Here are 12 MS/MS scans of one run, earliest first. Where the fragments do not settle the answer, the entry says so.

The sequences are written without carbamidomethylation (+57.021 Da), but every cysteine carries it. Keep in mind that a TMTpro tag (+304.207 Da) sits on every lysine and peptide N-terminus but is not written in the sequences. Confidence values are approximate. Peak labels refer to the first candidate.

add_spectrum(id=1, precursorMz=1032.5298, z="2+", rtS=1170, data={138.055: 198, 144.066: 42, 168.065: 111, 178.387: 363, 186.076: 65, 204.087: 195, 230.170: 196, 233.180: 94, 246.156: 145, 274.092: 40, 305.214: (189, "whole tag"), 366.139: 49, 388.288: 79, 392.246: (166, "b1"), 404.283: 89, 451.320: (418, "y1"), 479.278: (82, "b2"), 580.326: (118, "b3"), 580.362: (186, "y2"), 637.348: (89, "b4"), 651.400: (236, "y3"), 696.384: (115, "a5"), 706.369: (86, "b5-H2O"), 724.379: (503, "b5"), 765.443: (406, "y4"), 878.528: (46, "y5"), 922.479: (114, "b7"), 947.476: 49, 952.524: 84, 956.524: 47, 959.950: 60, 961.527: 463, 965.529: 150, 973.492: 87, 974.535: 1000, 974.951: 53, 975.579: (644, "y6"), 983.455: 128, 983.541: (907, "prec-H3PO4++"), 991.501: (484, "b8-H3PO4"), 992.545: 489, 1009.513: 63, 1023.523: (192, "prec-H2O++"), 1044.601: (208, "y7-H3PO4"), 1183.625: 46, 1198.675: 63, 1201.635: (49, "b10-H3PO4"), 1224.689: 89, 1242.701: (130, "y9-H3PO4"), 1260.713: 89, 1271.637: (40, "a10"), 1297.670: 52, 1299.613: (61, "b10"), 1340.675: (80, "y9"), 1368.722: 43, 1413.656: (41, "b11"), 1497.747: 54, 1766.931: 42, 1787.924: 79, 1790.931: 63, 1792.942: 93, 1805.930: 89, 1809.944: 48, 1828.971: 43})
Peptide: SSTGSPTS(+79.97)PINAEK [high]
Mods: phosphorylation on S8 | Elemental formula: C72[13C]14H145N18[15N]4O33P | Theoretical neutral mass: 2063.0433 Da | Precursor error: +0.8 ppm | Order not shown by the fragments: P6-T7

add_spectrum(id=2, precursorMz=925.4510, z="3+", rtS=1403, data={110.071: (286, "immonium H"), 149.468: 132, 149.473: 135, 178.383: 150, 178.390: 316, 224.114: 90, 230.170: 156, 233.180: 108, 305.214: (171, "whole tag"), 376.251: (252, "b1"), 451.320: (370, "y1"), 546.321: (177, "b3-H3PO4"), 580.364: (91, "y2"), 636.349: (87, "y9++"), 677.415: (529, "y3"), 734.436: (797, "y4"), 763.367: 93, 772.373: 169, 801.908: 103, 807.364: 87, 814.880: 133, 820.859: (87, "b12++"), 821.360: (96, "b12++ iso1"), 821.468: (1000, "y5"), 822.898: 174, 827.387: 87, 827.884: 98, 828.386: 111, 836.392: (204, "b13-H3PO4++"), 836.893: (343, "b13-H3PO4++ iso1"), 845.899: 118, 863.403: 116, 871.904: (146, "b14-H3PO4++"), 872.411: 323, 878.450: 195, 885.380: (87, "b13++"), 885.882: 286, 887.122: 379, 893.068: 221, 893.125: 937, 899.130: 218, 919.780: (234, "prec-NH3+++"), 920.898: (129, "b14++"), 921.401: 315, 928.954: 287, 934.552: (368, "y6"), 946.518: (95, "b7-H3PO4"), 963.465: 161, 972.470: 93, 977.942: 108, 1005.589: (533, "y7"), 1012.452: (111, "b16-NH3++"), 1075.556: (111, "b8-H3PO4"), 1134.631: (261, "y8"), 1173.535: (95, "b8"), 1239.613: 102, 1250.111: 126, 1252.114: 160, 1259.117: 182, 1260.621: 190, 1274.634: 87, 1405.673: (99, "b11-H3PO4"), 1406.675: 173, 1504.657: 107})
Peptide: ATS(+79.97)AETVESENHEALSGPEK [low]; else ATSAET(+79.97)VESENHEALSGPEK [very low]; else AT(+79.97)SAETVESENHEALSGPEK [very low]
Localization is not certain.
Protein match: Ubiquitin carboxyl-terminal hydrolase MINDY-1 (Mindy1, Q76LS9)

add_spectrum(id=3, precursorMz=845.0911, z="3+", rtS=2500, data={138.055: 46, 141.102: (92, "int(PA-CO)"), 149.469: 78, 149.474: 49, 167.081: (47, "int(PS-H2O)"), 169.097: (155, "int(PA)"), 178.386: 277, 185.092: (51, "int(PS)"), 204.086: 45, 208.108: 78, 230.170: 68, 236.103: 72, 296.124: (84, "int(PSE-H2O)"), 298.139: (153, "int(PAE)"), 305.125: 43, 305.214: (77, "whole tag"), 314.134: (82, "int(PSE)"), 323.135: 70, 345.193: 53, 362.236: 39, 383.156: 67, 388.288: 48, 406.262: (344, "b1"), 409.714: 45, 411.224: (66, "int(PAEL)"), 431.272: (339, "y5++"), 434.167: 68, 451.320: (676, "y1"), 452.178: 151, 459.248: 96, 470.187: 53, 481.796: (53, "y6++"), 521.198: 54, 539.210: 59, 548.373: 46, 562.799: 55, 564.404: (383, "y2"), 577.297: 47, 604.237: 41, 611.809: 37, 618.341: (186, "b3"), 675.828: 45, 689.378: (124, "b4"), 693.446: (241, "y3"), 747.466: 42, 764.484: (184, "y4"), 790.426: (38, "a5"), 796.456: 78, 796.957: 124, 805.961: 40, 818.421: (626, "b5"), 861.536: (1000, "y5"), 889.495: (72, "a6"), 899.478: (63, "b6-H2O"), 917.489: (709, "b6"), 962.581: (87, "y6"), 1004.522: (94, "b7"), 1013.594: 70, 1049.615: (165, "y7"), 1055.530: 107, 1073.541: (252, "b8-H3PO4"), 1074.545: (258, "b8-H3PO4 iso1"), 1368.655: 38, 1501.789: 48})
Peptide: TPDAEVSS(+79.97)PSESTPAELK [fairly high]; else TPDAEVSSPS(+79.97)ESTPAELK [very low]
Localization is not certain.
Mods: phosphorylation on S8 | Elemental formula: C93[13C]14H176N21[15N]4O42P | Theoretical neutral mass: 2532.2493 Da | Precursor error: +0.8 ppm | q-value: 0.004 | Protein match: Uncharacterized protein C7orf57 homolog (Gm11992, Q5SS90) | Order not shown by the fragments: P2-D3, S8-E11

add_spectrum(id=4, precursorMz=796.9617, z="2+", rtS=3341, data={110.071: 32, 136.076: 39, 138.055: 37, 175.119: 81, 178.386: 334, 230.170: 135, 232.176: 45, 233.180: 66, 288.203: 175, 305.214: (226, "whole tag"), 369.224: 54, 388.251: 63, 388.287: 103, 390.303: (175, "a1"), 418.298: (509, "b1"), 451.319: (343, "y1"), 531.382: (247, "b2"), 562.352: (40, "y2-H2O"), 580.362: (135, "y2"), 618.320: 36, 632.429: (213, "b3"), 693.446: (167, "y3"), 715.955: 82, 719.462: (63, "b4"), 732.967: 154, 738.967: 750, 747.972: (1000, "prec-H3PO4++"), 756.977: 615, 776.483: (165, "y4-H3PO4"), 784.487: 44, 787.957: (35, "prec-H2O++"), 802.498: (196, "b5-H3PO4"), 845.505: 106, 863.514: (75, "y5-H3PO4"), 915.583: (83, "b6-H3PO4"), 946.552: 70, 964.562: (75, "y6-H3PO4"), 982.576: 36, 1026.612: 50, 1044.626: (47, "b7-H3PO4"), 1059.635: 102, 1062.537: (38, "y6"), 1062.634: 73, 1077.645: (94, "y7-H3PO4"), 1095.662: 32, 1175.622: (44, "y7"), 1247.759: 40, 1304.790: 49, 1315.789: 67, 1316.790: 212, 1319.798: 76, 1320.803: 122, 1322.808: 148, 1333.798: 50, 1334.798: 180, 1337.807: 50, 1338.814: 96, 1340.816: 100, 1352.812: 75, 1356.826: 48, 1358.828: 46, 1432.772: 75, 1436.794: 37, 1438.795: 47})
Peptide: IITST(+79.97)LEK [high]
Mods: phosphorylation on T5 | Elemental formula: C56[13C]14H124N11[15N]4O23P | Theoretical neutral mass: 1591.9083 Da | Precursor error: +0.3 ppm | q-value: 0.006 | Protein match: Peroxisomal bifunctional enzyme (Ehhadh, Q9DBM2) | Order not shown by the fragments: none

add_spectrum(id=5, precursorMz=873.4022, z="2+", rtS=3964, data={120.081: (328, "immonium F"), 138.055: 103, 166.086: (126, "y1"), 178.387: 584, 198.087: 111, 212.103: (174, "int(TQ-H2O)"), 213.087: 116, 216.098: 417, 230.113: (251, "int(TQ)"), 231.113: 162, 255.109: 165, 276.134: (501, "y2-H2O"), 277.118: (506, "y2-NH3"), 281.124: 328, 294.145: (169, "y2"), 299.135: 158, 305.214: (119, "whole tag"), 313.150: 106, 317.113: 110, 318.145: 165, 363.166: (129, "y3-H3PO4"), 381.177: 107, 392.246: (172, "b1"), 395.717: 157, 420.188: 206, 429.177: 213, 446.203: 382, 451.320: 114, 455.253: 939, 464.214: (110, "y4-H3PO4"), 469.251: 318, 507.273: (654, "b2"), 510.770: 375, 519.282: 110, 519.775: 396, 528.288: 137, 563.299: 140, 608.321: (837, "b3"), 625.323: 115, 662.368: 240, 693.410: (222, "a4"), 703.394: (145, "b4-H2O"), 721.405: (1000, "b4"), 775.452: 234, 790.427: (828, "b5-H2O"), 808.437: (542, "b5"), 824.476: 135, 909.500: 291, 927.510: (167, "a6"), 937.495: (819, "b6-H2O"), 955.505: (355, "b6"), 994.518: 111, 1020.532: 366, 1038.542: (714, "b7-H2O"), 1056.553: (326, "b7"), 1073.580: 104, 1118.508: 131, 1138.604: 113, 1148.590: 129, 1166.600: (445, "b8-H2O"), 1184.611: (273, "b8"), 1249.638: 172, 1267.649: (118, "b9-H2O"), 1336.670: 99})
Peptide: SDTISFTQTS(+79.97)QF [medium]; else SDTISFTQT(+79.97)SQF [very low]
Localization is not certain.
Protein match: Excitatory amino acid transporter 3 (Slc1a1, P51906)

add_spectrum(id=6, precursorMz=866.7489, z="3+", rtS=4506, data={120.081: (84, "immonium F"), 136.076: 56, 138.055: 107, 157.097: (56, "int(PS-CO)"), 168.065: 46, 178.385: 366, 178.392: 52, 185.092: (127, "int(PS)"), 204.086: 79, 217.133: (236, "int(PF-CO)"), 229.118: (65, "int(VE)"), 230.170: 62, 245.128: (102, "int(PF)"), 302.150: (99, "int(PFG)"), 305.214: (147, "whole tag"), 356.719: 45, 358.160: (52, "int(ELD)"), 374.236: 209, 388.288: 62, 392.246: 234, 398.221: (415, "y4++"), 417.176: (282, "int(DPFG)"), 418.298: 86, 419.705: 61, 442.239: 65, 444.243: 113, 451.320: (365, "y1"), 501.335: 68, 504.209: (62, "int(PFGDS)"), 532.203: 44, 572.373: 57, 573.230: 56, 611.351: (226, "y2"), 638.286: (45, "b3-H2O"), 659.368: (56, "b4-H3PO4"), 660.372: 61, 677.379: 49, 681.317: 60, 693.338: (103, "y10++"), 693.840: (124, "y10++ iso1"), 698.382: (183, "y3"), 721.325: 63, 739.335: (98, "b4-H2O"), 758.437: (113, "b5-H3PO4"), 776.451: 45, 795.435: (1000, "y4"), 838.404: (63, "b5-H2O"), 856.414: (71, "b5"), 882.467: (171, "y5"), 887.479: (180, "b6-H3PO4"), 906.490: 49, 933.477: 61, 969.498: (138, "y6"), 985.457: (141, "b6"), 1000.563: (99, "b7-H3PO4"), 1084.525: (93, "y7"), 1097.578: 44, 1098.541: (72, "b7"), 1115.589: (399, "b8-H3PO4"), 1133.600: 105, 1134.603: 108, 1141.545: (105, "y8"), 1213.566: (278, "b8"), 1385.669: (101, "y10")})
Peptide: S(+79.97)PSTVELDPFGDSSPSCK [low]; else SPS(+79.97)TVELDPFGDSSPSCK [low]
Localization is not certain.
Protein match: Epsin-3 (Epn3, Q91W69)

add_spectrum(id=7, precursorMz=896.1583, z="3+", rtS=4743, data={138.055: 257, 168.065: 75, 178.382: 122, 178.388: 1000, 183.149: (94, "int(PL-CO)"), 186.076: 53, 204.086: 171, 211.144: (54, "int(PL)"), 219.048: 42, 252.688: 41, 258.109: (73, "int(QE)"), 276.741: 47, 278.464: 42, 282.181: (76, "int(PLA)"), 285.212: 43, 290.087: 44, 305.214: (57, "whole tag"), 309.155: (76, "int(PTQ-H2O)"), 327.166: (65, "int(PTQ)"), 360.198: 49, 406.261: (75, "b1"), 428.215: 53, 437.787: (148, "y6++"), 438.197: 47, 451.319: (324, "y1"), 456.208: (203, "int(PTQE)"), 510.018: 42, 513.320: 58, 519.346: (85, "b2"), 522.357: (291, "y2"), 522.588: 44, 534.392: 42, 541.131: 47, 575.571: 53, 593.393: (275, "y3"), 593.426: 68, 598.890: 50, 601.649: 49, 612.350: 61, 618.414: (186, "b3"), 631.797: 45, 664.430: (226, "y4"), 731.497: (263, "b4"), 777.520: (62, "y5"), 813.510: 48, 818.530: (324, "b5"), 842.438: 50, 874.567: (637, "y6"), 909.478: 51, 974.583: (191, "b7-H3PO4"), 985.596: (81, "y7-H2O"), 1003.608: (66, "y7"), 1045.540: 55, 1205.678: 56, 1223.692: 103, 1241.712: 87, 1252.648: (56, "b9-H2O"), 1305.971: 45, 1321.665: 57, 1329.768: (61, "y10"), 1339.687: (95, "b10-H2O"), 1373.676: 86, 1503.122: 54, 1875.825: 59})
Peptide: TLVLSSS(+79.97)PTSPTQEPLAAAK [medium]; else TLVLSS(+79.97)SPTSPTQEPLAAAK [very low]; else TLVLSSSPTS(+79.97)PTQEPLAAAK [very low]
Localization is not certain.
Protein match: Rab-3A-interacting protein (Rab3ip, Q68EF0)

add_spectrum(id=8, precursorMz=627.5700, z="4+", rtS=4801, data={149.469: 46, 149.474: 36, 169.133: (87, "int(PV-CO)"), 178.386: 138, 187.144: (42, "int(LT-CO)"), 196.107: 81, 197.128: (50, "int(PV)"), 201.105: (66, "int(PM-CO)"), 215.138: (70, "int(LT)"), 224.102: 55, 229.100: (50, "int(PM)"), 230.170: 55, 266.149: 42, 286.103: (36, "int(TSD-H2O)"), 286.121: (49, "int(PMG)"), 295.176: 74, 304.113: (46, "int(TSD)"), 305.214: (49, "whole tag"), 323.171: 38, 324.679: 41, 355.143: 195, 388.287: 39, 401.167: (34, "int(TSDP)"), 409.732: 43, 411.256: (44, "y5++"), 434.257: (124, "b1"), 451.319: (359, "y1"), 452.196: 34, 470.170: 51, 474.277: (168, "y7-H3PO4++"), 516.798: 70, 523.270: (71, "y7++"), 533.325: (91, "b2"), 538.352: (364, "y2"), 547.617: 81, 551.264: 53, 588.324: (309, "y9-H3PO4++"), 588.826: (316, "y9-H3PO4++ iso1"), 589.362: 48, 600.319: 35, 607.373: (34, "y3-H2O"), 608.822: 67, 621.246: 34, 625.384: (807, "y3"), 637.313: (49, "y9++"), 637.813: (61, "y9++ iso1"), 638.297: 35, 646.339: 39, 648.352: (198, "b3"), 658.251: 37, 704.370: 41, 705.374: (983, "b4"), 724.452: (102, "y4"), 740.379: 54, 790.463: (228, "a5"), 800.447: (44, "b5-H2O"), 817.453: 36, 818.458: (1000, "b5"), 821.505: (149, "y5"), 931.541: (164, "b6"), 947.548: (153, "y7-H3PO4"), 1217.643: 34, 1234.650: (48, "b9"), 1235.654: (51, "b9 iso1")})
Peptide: EVDGLLTSDPMGS(+79.97)PVSSK [high]
Mods: phosphorylation on S13 | Elemental formula: C92[13C]14H178N21[15N]4O39PS | Theoretical neutral mass: 2506.2523 Da | Precursor error: -0.6 ppm | Protein match: Ataxin-2-like protein (Atxn2l, Q7TQH0) | Order not shown by the fragments: T7-D9, P10-M11, G12-S13

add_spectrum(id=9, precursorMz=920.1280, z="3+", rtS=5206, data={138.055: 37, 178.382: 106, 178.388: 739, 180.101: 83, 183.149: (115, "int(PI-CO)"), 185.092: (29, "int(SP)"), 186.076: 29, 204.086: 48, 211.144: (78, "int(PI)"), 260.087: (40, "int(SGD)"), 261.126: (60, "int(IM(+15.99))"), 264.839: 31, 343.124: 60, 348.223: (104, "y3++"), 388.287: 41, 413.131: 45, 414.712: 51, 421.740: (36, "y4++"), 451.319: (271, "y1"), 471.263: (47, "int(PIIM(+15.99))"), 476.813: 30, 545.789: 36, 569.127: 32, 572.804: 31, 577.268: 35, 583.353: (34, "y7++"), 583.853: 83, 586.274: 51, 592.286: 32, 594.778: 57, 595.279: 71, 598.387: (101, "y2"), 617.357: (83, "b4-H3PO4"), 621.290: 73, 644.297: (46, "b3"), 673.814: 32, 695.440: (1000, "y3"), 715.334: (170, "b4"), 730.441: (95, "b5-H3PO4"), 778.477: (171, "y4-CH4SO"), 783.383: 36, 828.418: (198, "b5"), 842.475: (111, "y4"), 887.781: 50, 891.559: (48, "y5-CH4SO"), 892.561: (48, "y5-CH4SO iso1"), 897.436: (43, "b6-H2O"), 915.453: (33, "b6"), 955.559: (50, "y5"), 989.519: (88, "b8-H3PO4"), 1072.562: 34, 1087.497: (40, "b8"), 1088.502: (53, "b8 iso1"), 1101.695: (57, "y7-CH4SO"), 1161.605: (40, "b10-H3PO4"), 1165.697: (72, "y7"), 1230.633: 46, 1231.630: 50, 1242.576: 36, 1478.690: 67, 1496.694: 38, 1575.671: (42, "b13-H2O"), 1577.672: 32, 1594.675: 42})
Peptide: S(+79.97)TAALSGDTASCSPIIM(+15.99)PFK [low]; else ST(+79.97)AALSGDTASCSPIIM(+15.99)PFK [low]
Localization is not certain.
Protein match: Ensconsin (Map7, O88735)

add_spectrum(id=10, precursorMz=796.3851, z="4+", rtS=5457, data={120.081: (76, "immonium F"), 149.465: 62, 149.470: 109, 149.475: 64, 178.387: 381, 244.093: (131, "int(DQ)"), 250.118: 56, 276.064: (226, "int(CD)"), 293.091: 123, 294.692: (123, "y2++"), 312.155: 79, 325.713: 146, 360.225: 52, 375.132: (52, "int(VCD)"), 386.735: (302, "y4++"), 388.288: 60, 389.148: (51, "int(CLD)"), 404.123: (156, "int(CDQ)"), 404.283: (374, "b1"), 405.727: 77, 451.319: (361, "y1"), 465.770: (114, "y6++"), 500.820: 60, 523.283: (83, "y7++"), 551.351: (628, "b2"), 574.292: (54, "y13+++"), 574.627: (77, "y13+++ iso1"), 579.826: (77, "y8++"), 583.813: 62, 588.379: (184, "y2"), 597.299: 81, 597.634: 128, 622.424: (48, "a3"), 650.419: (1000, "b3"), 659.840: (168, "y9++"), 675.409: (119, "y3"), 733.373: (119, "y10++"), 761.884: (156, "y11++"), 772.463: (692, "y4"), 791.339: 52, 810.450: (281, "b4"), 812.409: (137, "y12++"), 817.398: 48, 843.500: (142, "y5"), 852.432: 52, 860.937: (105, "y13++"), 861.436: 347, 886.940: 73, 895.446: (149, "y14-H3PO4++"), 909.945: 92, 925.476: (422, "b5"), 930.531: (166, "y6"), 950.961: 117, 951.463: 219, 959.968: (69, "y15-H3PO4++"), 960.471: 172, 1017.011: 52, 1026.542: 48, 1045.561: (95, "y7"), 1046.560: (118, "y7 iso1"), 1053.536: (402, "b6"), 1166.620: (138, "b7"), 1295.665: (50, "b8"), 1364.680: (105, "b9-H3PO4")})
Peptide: VFVCDQLES(+79.97)PTGFCLDSAPSHK [high]
Mods: phosphorylation on S9 | Elemental formula: C124[13C]14H215N30[15N]4O45PS2 | Theoretical neutral mass: 3181.5111 Da | Precursor error: +0.1 ppm | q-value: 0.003 | Protein match: Calmin (Clmn, Q8C5W0) | Order not shown by the fragments: none

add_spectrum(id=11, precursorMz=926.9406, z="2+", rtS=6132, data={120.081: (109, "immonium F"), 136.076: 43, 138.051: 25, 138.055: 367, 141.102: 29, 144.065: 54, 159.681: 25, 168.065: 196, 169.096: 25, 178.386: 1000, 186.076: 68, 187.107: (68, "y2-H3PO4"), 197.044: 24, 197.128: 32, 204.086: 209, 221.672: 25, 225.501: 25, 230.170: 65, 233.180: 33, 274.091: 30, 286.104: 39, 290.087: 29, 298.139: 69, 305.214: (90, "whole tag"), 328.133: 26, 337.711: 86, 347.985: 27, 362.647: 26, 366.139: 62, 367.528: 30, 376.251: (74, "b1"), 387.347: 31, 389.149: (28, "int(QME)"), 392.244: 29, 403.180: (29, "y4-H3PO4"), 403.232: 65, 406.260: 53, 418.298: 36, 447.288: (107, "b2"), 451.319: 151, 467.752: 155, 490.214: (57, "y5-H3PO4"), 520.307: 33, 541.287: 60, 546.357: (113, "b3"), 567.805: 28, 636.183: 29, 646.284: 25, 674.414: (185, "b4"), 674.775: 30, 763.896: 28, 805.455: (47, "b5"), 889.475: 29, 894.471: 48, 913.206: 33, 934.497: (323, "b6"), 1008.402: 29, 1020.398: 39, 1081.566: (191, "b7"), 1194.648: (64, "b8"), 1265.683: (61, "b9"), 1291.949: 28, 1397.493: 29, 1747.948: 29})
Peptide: AAVQMEFLASSES(+79.97)V [low]; else AAVQMEFLASS(+79.97)ESV [very low]; else AAVQMEFLAS(+79.97)SESV [very low]
Localization is not certain.
Protein match: Solute carrier family 2, facilitated glucose transporter member 2 (Slc2a2, P14246)

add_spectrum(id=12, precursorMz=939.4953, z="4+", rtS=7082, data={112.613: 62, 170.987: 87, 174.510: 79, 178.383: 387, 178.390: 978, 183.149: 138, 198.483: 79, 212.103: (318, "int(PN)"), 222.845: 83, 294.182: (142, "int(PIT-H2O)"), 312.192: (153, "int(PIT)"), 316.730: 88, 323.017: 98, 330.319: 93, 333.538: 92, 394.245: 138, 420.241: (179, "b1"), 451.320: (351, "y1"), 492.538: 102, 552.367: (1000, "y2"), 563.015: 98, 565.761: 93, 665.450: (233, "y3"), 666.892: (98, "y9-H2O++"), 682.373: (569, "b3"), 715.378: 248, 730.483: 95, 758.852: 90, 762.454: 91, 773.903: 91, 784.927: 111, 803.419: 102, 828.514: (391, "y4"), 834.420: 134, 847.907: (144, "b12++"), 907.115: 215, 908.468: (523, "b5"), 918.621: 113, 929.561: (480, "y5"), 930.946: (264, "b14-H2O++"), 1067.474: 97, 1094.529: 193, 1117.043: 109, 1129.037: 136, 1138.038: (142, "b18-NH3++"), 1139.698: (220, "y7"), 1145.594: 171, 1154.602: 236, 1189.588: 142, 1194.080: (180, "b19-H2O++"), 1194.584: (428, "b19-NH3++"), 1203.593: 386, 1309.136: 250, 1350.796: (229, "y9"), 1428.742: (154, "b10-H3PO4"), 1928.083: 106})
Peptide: DVYPEPPSRT(+79.97)PAPSPQTSLPNPITYLTK [low]; else DVYPEPPS(+79.97)RTPAPSPQTSLPNPITYLTK [very low]; else DVYPEPPSRTPAPS(+79.97)PQTSLPNPITYLTK [very low]
Localization is not certain.
Protein match: NADH dehydrogenase [ubiquinone] 1 beta subcomplex subunit 10 (Ndufb10, Q9DCS9)

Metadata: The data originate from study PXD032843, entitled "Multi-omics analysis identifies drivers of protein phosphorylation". Biological source: Mus musculus. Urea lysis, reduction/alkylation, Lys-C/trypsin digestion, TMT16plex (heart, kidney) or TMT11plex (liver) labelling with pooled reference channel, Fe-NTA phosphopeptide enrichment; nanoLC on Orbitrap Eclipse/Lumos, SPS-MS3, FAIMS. Sample conditions: strain: Collaborative Cross strains (mixed in multiplex); material: kidney; treatment: fasted 6 hours; extract: Fe-NTA phosphopeptide enrichment; multiplexed samples: male and female mice of 58 Collaborative Cross strains plus pooled reference. Enzyme: Lys-C. The experiment used HCD for fragmentation.